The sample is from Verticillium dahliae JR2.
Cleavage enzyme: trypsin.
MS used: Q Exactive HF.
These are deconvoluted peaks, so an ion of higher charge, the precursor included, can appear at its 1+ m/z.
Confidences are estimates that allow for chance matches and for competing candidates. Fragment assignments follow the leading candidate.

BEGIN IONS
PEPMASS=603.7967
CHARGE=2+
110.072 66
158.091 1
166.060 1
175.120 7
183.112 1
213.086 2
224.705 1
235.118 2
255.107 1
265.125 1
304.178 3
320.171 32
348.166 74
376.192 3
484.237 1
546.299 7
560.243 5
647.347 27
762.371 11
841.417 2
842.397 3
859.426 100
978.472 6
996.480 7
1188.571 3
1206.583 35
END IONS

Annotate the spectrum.
110.072: imm(H) | 158.091: y1-NH3 | 175.120: y1 | 183.112: a2 | 213.086: internal-PD | 235.118: internal-HP | 320.171: a3 | 348.166: b3 | 376.192: y3 | 484.237: internal-PDTGI | 546.299: y5 | 560.243: b5 | 647.347: y6 | 762.371: y7 | 841.417: y8-H2O | 842.397: y8-NH3 | 859.426: y8 | 978.472: y9-H2O | 996.480: y9 | 1206.583: p

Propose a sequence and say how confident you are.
{"(-17.03)-QVHPDTGISNR": 0.99}

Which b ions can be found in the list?
b3 and b5.

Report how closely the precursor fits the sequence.
The calculated m/z comes out at 603.7967, for an error of 0.0 ppm.